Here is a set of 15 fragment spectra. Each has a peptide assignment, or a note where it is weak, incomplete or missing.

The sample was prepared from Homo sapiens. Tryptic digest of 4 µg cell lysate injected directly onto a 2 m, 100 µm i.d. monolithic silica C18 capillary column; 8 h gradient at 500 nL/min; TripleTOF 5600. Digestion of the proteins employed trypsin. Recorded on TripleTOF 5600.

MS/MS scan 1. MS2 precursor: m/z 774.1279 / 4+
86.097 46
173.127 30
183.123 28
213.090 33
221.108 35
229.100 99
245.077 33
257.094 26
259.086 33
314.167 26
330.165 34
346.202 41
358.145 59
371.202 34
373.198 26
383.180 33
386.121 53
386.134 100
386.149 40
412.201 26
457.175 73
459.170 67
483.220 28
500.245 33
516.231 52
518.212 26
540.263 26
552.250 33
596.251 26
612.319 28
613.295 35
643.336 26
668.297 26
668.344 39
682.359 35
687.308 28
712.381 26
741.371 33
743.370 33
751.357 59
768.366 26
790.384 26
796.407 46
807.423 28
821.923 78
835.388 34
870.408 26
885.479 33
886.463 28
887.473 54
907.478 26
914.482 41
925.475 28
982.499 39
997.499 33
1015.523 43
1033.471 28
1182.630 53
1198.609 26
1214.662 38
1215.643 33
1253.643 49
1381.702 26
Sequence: LSEEYTFYPDAVSPLQASILQLQHGMR
Match confidence: 0.60
Peak identities: immonium L/I = 86.097, a2+ = 173.127, b3+ = 330.165, y6++ = 371.202, y4-NH3+ = 483.220, y4+ = 500.245, y12-H2O++ = 682.359, y6+ = 741.371, b8+ = 1033.471, y10+ = 1182.630

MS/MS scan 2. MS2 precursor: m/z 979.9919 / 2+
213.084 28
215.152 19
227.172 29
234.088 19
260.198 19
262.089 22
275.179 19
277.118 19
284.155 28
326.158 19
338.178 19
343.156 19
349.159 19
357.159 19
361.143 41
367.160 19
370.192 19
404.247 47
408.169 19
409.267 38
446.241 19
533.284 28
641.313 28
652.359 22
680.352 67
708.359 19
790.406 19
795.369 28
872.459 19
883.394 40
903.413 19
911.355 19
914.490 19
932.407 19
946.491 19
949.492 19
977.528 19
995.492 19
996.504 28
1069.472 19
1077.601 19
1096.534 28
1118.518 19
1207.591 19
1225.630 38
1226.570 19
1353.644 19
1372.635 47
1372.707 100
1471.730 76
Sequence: LLC[Carbamidomethyl]TVFETLSDFESGLK
Match confidence: 0.99
Molecular formula: C88H139N19O29S
Bond coverage: 10 of 16
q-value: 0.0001
Stretches of unproven order: C3-T4, F6-E7, L9-S10, S14-G15, L16-K17
Peak identities: b2+ = 227.172, y2+ = 260.198, y4+ = 404.247, y5+ = 533.284, y6+ = 680.352, y7+ = 795.369, y9+ = 995.492, y10+ = 1096.534, y11-H2O+ = 1207.591, y12+ = 1372.635, y13+ = 1471.730

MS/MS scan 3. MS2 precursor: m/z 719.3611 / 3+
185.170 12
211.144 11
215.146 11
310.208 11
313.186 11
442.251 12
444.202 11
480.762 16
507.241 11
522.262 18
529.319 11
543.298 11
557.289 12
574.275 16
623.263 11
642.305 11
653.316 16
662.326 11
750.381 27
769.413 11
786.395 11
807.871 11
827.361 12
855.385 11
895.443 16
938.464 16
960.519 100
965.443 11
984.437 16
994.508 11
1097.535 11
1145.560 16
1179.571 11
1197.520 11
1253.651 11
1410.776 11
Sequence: SDPLQQWELVPIEVFEAR
Match confidence: 0.90
Molecular formula: C99H150N24O30
Bond coverage: 6 of 17
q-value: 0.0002
Stretches of unproven order: S1-W7, P11-I12, E13-V14, F15-R18
Peak identities: y8++ = 480.762, y4+ = 522.262, y6+ = 750.381, b7+ = 855.385, y8+ = 960.519, b8+ = 984.437, b9+ = 1097.535, b10-NH3+ = 1179.571

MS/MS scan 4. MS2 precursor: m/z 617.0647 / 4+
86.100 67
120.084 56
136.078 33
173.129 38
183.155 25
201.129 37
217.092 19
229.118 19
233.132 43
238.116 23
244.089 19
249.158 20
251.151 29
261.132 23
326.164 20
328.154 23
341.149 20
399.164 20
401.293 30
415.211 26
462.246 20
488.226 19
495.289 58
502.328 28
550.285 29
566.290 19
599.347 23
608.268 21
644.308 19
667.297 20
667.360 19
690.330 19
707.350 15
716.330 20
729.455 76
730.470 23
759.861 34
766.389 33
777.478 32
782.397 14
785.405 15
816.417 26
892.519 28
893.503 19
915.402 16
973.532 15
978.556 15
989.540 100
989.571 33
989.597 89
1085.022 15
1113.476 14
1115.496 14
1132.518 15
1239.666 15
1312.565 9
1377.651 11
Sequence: SLAESLDQAESPTFPYLNTLLR
Match confidence: 0.90
Molecular formula: C110H173N27O37
Bond coverage: 6 of 21
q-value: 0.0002
Stretches of unproven order: S1-S5, L6-D7, Q8-F14, L17-N18, T19-R22
Peak identities: immonium Y = 136.078, a2+ = 173.129, b5+ = 488.226, y8++ = 495.289, y4+ = 502.328, y5-NH3+ = 599.347, b7+ = 716.330, y6+ = 729.455, y7+ = 892.519, y8+ = 989.571, b13-NH3+ = 1312.565

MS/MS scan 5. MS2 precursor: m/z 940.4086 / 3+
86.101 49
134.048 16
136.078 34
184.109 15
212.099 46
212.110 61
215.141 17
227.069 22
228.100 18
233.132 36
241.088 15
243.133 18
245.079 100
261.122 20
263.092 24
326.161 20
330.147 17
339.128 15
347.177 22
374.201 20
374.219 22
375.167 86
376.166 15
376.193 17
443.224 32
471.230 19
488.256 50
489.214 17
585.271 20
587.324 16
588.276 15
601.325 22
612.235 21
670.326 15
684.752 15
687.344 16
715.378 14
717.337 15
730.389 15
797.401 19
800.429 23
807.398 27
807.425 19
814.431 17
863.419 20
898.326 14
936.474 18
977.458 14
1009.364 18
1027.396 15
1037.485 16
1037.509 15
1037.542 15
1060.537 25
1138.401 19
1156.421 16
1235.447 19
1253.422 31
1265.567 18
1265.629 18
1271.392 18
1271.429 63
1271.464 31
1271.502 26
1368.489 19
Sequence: GSTEGSESYEEDPYLVVNPNYLLED
Match confidence: 0.90
Molecular formula: C123H179N27O49
Bond coverage: 9 of 24
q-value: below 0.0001
Stretches of unproven order: G1-Y9, Y14-V17, P19-L22, E24-D25
Peak identities: immonium Y = 136.078, b3-H2O+ = 228.100, y2-H2O+ = 245.079, y2+ = 263.092, int PNY = 375.167, y3+ = 376.166, y7+ = 863.419, b9+ = 898.326, y8+ = 977.458, b10-H2O+ = 1009.364, b10+ = 1027.396, b11-H2O+ = 1138.401, b11+ = 1156.421, b12-H2O+ = 1253.422, b12+ = 1271.464, b13+ = 1368.489

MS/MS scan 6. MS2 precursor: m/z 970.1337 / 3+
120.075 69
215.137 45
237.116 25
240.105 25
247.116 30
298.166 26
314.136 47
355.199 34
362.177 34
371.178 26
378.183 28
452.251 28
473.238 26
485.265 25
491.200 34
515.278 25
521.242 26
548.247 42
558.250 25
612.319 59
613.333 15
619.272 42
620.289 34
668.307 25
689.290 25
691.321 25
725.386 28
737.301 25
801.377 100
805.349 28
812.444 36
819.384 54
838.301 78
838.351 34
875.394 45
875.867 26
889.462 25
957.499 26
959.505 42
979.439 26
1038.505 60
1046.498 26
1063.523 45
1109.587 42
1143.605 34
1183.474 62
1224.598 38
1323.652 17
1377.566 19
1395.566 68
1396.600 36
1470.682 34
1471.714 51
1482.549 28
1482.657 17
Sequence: [Gln->pyro-Glu]-QIHEGASLPFFEVFVDAPLHVC[Carbamidomethyl]EQR
Match confidence: 0.90
Molecular formula: C133H194N34O38S
Bond coverage: 9 of 24
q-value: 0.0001
Stretches of unproven order: Q1-H3, E4-G5, S7-L8, P9-F10, F11-F14, D16-A17, P18-H20, V21-R25
Peak identities: b3+ = 362.177, int PFFE = 521.242, b5+ = 548.247, b6+ = 619.272, b7-NH3+ = 689.290, y5+ = 691.321, b8-H2O+ = 801.377, b8+ = 819.384, y8+ = 1038.505, b10-NH3+ = 1046.498, b10+ = 1063.523, y10+ = 1224.598, y11+ = 1323.652

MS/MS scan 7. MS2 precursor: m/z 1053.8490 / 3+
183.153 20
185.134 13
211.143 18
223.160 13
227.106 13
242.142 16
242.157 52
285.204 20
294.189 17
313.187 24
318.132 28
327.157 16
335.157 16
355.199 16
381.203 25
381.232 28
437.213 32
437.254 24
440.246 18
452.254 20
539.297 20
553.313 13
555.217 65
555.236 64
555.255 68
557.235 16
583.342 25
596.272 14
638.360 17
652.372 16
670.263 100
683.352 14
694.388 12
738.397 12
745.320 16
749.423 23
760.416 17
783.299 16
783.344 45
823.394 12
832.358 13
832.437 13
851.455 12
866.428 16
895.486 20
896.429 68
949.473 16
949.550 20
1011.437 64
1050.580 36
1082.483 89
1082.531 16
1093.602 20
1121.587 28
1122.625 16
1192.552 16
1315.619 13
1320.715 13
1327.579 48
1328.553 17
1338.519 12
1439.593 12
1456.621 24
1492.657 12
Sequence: IAGAPEPLTVTAPSLTIAENMADLIDGYC[Carbamidomethyl]R
Match confidence: 0.90
Molecular formula: C137H223N35O46S2
Bond coverage: 11 of 29
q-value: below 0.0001
Stretches of unproven order: I1-A4, P5-L8, T9-V10, A12-A18, N20-M21, A22-D23, G27-R30
Peak identities: b4+ = 313.187, y4+ = 555.236, int PLTVTA = 583.342, y5+ = 670.263, b8+ = 749.423, y6+ = 783.344, y7+ = 896.429, b10+ = 949.550, b11+ = 1050.580, y9+ = 1082.483, y11+ = 1327.579, y12-NH3+ = 1439.593, y12+ = 1456.621

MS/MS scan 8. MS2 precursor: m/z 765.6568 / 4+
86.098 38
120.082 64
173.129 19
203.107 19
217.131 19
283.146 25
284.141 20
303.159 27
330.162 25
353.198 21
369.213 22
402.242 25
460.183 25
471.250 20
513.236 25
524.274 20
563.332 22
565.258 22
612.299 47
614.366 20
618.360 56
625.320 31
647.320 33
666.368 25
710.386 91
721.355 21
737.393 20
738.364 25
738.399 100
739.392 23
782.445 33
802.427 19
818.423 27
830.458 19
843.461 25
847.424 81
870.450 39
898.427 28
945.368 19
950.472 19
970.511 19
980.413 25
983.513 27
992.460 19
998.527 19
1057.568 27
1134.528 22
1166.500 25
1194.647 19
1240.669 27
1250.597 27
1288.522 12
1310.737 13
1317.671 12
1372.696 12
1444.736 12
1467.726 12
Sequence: FRGYTLPQGTEVFPLLGSILHDPNIFK
Match confidence: 0.90
Molecular formula: C145H219N35O38
Bond coverage: 8 of 26
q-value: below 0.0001
Stretches of unproven order: F1-T5, P7-E11, V12-F13, P14-L16, G17-I19, H21-D22, P23-K27
Peak identities: immonium L/I = 86.098, immonium F = 120.082, int PQGTEV = 612.299, y5+ = 618.360, b5+ = 625.320, b6-NH3+ = 721.355, b6+ = 738.399, y14++ = 782.445, b7-NH3+ = 818.423, y7+ = 870.450, y8+ = 983.513, y11+ = 1240.669, b11+ = 1250.597

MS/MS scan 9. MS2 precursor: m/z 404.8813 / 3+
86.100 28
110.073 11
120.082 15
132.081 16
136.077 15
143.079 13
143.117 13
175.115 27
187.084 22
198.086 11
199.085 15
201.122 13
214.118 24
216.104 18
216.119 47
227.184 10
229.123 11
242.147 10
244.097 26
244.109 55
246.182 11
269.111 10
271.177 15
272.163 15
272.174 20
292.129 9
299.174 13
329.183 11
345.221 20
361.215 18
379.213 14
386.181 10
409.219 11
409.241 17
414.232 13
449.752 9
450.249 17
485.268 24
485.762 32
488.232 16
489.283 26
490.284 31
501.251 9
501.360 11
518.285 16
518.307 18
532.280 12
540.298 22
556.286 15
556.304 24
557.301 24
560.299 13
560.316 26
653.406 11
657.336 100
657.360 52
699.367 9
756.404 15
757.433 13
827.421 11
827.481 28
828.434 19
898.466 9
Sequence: GWAAAVTFHPR
Match confidence: 0.99
Molecular formula: C57H81N17O13
Bond coverage: 7 of 10
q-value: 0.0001
Stretches of unproven order: G1-W2, F8-H9, P10-R11
Peak identities: immonium H = 110.073, immonium F = 120.082, int AAA = 214.118, b2+ = 244.109, int AVT = 272.163, y2+ = 272.174, y5++ = 329.183, b4+ = 386.181, y7++ = 414.232, y8++ = 449.752, y9++ = 485.268, b6+ = 556.286, y4+ = 556.304, b7+ = 657.336, y6+ = 756.404

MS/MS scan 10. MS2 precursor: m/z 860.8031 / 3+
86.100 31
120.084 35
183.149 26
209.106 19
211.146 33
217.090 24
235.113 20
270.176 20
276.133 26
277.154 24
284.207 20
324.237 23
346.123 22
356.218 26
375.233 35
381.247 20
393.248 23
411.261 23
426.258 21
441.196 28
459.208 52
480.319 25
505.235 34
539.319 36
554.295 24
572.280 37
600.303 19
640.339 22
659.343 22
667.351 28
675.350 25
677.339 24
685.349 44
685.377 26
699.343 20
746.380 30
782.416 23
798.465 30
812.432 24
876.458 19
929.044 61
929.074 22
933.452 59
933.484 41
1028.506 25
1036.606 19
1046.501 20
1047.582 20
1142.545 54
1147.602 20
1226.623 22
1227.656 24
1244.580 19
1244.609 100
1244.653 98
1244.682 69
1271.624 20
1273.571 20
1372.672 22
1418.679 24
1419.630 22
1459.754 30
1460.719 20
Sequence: LSEELLLPLLSQPTLGSLWDSLR
Match confidence: 0.90
Molecular formula: C118H194N28O36
Bond coverage: 9 of 22
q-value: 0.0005
Stretches of unproven order: L1-E4, P8-L10, S11-Q12, T14-L15, S17-D20, S21-R23
Peak identities: int SEE = 346.123, int ELL = 356.218, y3+ = 375.233, int PLLS = 411.261, b4-H2O+ = 441.196, b4+ = 459.208, int PLLSQ = 539.319, b6+ = 685.377, b7+ = 798.465, y7+ = 876.458, y8+ = 933.484, y10+ = 1147.602, y11-NH3+ = 1227.656, y11+ = 1244.653, y13+ = 1459.754

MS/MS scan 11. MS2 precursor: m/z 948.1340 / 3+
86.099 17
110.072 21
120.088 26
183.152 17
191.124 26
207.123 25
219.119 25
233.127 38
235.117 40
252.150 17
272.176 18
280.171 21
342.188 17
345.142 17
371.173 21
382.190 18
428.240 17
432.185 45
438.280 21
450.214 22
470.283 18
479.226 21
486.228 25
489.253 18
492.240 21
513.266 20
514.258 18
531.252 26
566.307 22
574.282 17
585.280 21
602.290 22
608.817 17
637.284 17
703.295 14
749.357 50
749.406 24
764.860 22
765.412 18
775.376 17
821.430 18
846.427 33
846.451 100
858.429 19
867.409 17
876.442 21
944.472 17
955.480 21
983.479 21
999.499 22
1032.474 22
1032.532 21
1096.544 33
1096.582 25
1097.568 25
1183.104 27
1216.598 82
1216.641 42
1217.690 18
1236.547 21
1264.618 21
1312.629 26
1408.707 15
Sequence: AFPYGNVAFPHLPGSAPSWPSLVDTSK
Match confidence: 0.90
Molecular formula: C134H192N32O37
Bond coverage: 8 of 26
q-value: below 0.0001
Stretches of unproven order: A1-Y4, G5-V7, A8-H11, L12-A16, P17-S18, S21-V23, D24-K27
Peak identities: immonium L/I = 86.099, immonium H = 110.072, int PSW = 371.173, int PYGN = 432.185, y4+ = 450.214, b4+ = 479.226, int PYGNV = 531.252, int PYGNVA = 602.290, y11++ = 608.817, b7+ = 749.357, y7+ = 749.406, y16++ = 821.430, y8+ = 846.451, y9+ = 1032.532, y11+ = 1216.641

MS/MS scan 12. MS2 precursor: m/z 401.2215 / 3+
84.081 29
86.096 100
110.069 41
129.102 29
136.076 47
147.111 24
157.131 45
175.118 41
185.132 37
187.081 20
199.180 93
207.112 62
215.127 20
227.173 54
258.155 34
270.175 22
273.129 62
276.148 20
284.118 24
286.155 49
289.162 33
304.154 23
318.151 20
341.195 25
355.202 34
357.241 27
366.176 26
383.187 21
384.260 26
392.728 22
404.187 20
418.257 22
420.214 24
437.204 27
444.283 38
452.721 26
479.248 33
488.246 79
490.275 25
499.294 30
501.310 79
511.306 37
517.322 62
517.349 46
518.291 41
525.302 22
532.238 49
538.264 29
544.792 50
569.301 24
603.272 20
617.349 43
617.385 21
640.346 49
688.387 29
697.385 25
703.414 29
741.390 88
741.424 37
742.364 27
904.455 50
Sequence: ILAYTEGLHGK
Match confidence: 0.99
Molecular formula: C55H88N14O16
Bond coverage: 8 of 10
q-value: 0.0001
Stretches of unproven order: G7-L8, H9-G10
Peak identities: immonium K-NH3 = 84.081, immonium L/I = 86.096, immonium H = 110.069, y1-H2O+ = 129.102, immonium Y = 136.076, y1+ = 147.111, a2+ = 199.180, b2+ = 227.173, y3+ = 341.195, y8++ = 452.721, y9-H2O++ = 479.248, y9++ = 488.246, y5+ = 511.306, y10++ = 544.792, y6+ = 640.346, y7+ = 741.390, y8+ = 904.455

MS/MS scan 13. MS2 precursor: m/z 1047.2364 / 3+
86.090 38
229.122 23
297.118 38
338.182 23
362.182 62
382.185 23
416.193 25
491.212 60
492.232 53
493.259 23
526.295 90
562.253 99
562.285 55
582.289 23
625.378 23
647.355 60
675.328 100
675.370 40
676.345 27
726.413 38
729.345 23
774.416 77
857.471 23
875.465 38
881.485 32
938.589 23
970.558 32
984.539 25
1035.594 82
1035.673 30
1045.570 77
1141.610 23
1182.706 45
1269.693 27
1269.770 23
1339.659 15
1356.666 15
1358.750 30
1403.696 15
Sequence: [Gln->pyro-Glu]-QLHEAIVTLGLAEPSTNISFPLVTVHLEK
Match confidence: 0.90
Molecular formula: C144H231N35O43
Bond coverage: 11 of 28
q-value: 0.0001
Stretches of unproven order: Q1-H3, E4-A5, L9-G10, L11-E13, P14-S19, F20-V23, H26-K29
Peak identities: b6++ = 338.182, b3+ = 362.182, y4+ = 526.295, b5+ = 562.253, y5+ = 625.378, y6+ = 726.413, b7+ = 774.416, b8+ = 875.465, b10+ = 1045.570, b11-NH3+ = 1141.610, y10+ = 1182.706, b13+ = 1358.750

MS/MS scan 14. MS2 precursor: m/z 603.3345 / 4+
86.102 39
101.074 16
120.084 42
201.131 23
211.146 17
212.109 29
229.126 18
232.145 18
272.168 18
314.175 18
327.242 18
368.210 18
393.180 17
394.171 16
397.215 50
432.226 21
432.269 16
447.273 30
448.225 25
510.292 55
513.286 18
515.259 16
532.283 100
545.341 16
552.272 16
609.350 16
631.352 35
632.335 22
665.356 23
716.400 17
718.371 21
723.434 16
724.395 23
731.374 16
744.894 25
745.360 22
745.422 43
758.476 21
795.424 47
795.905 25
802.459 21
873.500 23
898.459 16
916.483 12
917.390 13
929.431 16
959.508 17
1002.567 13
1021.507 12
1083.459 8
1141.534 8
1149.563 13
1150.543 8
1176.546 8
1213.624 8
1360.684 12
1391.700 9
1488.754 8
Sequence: VVPLADIITPNQFEAELLSGRK
Match confidence: 0.90
Molecular formula: C109H180N28O33
Bond coverage: 6 of 21
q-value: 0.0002
Stretches of unproven order: V1-I8, N11-F13, A15-L18, S19-K22
Peak identities: y5-NH3++ = 272.168, y4+ = 447.273, y13++ = 744.894, y14++ = 795.424, y8+ = 873.500, y9+ = 1002.567, y12+ = 1391.700, y13+ = 1488.754

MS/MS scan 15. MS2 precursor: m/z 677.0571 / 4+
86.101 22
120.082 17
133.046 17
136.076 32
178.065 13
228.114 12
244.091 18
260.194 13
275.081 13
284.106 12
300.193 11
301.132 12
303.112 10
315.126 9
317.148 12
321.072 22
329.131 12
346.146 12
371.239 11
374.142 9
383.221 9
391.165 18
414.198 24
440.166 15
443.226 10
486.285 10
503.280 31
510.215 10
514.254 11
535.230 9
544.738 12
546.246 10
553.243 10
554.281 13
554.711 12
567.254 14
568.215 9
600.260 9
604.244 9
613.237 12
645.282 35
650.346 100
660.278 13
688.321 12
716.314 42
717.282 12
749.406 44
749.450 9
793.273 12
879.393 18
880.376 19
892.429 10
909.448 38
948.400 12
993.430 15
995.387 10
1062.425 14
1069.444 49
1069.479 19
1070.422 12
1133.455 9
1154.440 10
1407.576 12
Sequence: LYHC[Carbamidomethyl]AAYNC[Carbamidomethyl]AISVIC[Carbamidomethyl]C[Carbamidomethyl]VFNELK
Match confidence: 0.90
Molecular formula: C118H181N31O34S4
Bond coverage: 10 of 21
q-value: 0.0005
Stretches of unproven order: L1-A5, C9-I14, N19-E20, L21-K22
Peak identities: immonium F = 120.082, immonium Y = 136.076, int NE = 244.091, y2+ = 260.194, int NC[Carbamidomethyl] = 275.081, int ISV = 300.193, int C[Carbamidomethyl]AA = 303.112, y4+ = 503.280, b9-H2O++ = 568.215, b10-NH3++ = 604.244, b5+ = 645.282, y5+ = 650.346, b11-H2O++ = 660.278, a6+ = 688.321, b6+ = 716.314, y6+ = 749.406, b7+ = 879.393, y7-NH3+ = 892.429, y7+ = 909.448, b8+ = 993.430, y8+ = 1069.479, b12-NH3+ = 1407.576